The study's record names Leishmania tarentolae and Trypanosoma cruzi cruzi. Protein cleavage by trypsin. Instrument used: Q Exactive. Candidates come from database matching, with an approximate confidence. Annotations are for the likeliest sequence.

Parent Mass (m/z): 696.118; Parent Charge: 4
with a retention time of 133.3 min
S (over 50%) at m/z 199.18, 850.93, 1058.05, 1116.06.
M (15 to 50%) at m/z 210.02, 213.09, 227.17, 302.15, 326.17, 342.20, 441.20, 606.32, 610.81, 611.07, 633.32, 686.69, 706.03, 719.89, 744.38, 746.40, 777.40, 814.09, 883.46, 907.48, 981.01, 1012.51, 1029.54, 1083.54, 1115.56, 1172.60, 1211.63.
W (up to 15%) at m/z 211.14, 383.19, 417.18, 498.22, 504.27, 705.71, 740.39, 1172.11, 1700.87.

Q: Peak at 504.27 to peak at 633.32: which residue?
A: Between the peaks lies a gap of 129.05, matching glutamate (E), for which the residue mass is 129.04.

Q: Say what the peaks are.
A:
199.18  a2
850.93  y14 2+
1116.06  y19 2+ 13C
1058.05  y18 2+
1115.56  y19 2+
1083.54  y9
814.09  y21 3+
326.17  int. LDP
227.17  b2
907.48  y15 2+
342.20  b3
1029.54  y17 2+
633.32  y5
1211.63  y10
777.40  y13 2+
606.32  y10 2+
213.09  int. DP
746.40  y6
883.46  y7
686.69  y17 3+
1172.60  y20 2+ 13C
610.81  y21 4+
981.01  y16 2+
441.20  int. DPLD
1012.51  y8
719.89  y12 2+
611.07  y21 4+ 13C
302.15  int. GPF
211.14  int. PL
705.71  y18 3+
504.27  y4
1172.11  y20 2+
417.18  int. DGPF
1700.87  y14
383.19  int. PLDG

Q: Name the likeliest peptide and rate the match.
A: LLDPLDGPFIFDNIKAEHIETVER
Estimated probability: 0.99
Also possible: -